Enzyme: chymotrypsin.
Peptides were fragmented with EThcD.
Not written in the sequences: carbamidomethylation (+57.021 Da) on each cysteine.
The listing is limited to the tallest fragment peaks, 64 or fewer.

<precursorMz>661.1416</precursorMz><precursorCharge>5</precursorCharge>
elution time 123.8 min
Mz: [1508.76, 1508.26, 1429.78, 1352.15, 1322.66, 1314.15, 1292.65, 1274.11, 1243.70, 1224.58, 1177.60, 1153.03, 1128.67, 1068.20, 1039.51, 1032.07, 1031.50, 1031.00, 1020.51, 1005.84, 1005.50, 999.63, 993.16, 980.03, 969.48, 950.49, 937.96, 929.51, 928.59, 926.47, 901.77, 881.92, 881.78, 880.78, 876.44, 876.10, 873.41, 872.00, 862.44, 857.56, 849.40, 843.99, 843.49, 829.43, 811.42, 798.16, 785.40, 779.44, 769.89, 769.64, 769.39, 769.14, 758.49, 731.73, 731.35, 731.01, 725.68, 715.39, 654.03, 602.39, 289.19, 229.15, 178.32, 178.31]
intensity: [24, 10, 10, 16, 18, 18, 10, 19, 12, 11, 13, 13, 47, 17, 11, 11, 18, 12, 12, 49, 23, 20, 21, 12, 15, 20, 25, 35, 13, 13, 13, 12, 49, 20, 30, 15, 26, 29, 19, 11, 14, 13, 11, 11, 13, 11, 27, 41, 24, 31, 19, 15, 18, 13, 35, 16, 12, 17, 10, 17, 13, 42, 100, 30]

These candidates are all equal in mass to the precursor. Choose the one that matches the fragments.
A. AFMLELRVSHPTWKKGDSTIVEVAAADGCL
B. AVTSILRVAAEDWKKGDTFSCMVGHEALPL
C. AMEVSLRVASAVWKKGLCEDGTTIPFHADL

AVTSILRVAAEDWKKGDTFSCMVGHEALPL, option B.

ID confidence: very high
Ions assigned: z27+++ M+1 1005.84 | c11+ 1128.67 | y2+ 229.15 | c14++ 779.44 | c17++ 929.51 | y13++ 731.35 | c16++ 872.00 | z16++ 873.41 | z27+++ 1005.50 | c27+++ 993.16 | z9+ 950.49 | c24+++ 880.78 | c10+ 999.63 | c7+ 758.49 | c13++ 715.39 | c6+ 602.39 | y19+++ 731.01 | c26+++ 969.48 | c9+ 928.59 | c25+++ 926.47 | c3+ 289.19 | c15++ M+1 843.99 | c20+++ 731.73 | c12+ 1243.70 | c18++ 980.03 | z19+++ 725.68 | c15++ 843.49 | c8+ 857.56 | c13+ 1429.78